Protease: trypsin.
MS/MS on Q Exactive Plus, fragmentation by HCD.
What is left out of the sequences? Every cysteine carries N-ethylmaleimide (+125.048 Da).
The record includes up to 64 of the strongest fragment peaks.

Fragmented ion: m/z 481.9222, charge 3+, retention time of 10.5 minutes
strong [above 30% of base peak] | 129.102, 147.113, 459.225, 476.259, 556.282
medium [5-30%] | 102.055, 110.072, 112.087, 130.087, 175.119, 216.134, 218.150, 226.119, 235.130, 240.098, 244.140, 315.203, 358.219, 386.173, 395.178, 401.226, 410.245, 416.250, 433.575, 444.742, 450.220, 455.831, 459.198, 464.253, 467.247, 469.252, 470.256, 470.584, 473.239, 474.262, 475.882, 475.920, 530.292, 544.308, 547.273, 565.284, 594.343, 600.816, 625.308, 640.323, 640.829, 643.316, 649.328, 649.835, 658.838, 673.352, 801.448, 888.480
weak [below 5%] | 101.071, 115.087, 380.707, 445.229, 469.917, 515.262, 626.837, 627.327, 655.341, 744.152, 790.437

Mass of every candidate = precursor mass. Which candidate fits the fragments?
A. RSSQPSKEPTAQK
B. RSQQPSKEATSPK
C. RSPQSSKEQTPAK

C, that is, RSPQSSKEQTPAK. Number of matched b and y ions: 13 for A, 5 for B and 18 for C.

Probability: 0.99
Peaks accounted for:
- imm(Q), 101.071
- imm(E), 102.055
- imm(R-NH3), 112.087
- y1-H2O, 129.102
- y1-NH3, 130.087
- y1, 147.113
- y2, 218.150
- b4++, 235.130
- b2, 244.140
- y3, 315.203
- y7++, 401.226
- y4, 416.250
- y8++, 444.742
- b4, 469.252
- precursor-H2O+++, 475.920
- y5, 544.308
- b5, 556.282
- b10++, 565.284
- y11++, 600.816
- b6-H2O, 625.308
- b12-H2O++, 640.323
- b6, 643.316
- b12++, 649.328
- b12++ iso1, 649.835
- y6-H2O, 655.341
- y6, 673.352
- y7, 801.448
- y8, 888.480